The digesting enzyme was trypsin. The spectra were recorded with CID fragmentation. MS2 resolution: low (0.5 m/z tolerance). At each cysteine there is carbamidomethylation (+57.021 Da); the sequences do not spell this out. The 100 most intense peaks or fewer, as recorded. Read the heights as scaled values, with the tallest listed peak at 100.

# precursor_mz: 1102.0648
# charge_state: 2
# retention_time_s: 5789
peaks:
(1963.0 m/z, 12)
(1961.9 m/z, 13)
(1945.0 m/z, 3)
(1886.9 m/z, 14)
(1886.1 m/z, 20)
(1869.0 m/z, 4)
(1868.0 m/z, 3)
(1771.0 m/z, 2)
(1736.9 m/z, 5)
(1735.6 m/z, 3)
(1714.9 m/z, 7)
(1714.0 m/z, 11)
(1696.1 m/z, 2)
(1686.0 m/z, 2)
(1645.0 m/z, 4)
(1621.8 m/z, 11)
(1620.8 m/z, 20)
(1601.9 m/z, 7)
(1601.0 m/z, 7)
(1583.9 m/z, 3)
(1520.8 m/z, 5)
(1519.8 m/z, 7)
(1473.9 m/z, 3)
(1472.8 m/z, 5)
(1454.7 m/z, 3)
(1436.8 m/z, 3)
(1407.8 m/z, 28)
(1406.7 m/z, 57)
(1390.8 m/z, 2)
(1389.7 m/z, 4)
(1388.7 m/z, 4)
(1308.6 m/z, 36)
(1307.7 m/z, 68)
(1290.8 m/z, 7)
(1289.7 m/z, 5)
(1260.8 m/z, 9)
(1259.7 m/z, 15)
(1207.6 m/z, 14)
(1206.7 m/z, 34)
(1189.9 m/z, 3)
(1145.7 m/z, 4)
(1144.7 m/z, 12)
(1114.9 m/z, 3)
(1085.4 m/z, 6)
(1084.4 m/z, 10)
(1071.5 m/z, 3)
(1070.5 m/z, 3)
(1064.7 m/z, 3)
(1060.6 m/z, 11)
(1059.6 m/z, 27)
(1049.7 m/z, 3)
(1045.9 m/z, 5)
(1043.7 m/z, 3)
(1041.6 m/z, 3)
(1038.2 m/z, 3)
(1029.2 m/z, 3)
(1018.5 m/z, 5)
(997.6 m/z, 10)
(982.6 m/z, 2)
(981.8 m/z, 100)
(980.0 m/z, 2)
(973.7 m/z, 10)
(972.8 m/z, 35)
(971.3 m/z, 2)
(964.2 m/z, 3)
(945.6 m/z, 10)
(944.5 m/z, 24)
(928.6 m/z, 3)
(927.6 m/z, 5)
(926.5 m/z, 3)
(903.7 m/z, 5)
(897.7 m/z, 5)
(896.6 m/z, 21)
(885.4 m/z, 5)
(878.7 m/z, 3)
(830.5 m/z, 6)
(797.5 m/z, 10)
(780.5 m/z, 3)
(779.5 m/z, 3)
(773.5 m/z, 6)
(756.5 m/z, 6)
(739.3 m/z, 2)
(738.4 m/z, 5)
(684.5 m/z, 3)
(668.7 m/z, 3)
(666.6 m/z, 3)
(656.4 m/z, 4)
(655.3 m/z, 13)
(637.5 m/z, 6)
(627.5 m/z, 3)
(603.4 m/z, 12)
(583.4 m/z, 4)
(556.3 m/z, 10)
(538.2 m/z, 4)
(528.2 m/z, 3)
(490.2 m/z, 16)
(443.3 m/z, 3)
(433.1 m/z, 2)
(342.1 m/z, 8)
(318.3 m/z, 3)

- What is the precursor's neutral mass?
  From (m/z − 1.00728) × 2 we get 2202.115 Da.

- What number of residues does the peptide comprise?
  Residues: 21.

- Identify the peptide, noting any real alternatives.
  * LKPEDTIVTFDNGGIIGDGNK (99%)

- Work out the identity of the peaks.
  318.3 (y3), 433.1 (y4), 490.2 (y5), 583.4 (b5), 603.4 (y6), 684.5 (b6), 756.5 (y8-NH3), 773.5 (y8), 779.5 (b7-H2O), 797.5 (b7), 830.5 (y9), 896.6 (b8), 897.7 (b8 isotope), 926.5 (y10-H2O), 944.5 (y10), 945.6 (y10 isotope), 972.8 (y19-H2O++), 981.8 (y19++), 997.6 (b9), 1041.6 (y11-H2O), 1059.6 (y11), 1060.6 (y11 isotope), 1144.7 (b10), 1145.7 (b10 isotope), 1206.7 (y12), 1207.6 (y12 isotope), 1259.7 (b11), 1260.8 (b11 isotope), 1289.7 (y13-H2O), 1307.7 (y13), 1308.6 (y13 isotope), 1388.7 (y14-H2O), 1389.7 (y14-NH3), 1390.8 (y14-NH3 isotope), 1406.7 (y14), 1407.8 (y14 isotope), 1519.8 (y15), 1520.8 (y15 isotope), 1583.9 (b15-NH3), 1601.0 (b15), 1601.9 (b15 isotope), 1620.8 (y16), 1621.8 (y16 isotope), 1696.1 (b16-H2O), 1714.0 (b16), 1714.9 (b16 isotope), 1771.0 (b17), 1868.0 (b18-H2O), 1869.0 (b18-NH3), 1886.1 (b18), 1945.0 (y19-NH3), 1961.9 (y19), 1963.0 (y19 isotope)

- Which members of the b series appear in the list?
  b5, b6, b7, b8, b9, b10, b11, b15, b16, b17 and b18.